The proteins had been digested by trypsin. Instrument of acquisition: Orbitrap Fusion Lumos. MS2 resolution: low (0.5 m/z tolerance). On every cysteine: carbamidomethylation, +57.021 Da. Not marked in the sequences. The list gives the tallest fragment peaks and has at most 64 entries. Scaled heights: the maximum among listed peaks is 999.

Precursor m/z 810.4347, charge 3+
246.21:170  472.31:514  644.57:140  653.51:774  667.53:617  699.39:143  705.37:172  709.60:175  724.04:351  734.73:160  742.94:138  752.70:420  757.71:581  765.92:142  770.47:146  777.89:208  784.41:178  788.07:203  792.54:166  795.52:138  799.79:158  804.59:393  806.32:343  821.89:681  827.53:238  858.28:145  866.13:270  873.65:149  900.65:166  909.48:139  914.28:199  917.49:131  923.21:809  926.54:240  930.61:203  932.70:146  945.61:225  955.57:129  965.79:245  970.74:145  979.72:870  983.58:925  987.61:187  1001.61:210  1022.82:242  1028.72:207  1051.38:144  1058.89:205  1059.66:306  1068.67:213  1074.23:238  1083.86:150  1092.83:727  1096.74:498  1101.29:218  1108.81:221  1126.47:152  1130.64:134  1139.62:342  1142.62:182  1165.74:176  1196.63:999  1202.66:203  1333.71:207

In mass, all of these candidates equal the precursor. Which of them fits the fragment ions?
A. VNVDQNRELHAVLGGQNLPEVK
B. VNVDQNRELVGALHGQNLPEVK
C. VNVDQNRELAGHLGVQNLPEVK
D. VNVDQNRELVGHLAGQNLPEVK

Best fit: C
b and y ions matched: 14 for A, 15 for B, 23 for C and 14 for D.

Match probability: 99%
Fragment assignments:
* 246.21 = y2
* 472.31 = y4
* 653.51 = b18+++
* 667.53 = b12++
* 699.39 = y6
* 724.04 = b13++
* 752.70 = b14++
* 804.59 = precursor-H2O+++
* 827.53 = y7
* 866.13 = b16++
* 923.21 = b17++
* 926.54 = y8
* 955.57 = b8
* 970.74 = b18-H2O++
* 979.72 = b18++
* 983.58 = y9
* 1001.61 = y18++
* 1068.67 = b9
* 1092.83 = b20++
* 1096.74 = y10
* 1108.81 = y20++
* 1139.62 = b10
* 1165.74 = y21++
* 1196.63 = b11
* 1333.71 = b12